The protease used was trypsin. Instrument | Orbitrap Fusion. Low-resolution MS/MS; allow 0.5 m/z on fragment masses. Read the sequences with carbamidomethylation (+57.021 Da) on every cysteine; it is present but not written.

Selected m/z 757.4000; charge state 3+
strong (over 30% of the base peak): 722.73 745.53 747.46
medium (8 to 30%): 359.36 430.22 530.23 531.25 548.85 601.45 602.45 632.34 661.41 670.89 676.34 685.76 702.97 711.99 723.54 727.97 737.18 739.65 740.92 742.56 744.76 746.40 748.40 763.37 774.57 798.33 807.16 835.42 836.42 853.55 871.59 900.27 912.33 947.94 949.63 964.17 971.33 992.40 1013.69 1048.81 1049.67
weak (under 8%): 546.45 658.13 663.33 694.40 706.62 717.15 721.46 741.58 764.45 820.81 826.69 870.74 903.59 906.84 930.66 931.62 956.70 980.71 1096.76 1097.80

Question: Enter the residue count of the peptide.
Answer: The peptide has 22 residues.

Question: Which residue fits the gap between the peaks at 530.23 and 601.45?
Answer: Gap 71.22: alanine (A), residue mass 71.04.

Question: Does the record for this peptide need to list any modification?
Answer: The answer is no.

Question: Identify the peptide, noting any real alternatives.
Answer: VVIFAAGTGNPFFTTDTTAALR (99%)

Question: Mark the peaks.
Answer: 359.36 is y3; 430.22 is y4; 530.23 is b5; 548.85 is y10^2+; 601.45 is b6; 602.45 is b6 isotope; 632.34 is y6; 661.41 is b13^2+; 670.89 is y12^2+; 711.99 is b14^2+; 727.97 is y13^2+; 741.58 is b8-18; 747.46 is y7; 748.40 is y7 isotope; 807.16 is y15^2+; 835.42 is y16^2+; 906.84 is y18^2+; 930.66 is b10; 949.63 is y9; 956.70 is b19^2+; 992.40 is b20^2+; 1048.81 is b21^2+; 1096.76 is y10

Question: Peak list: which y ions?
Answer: y3, y4, y6, y7, y9, y10, y12, y13, y15, y16 and y18.

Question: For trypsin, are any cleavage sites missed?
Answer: No missed cleavages.

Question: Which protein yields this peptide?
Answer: Uridylate kinase (pyrH, A0A0U3FE51), residues 125 to 146.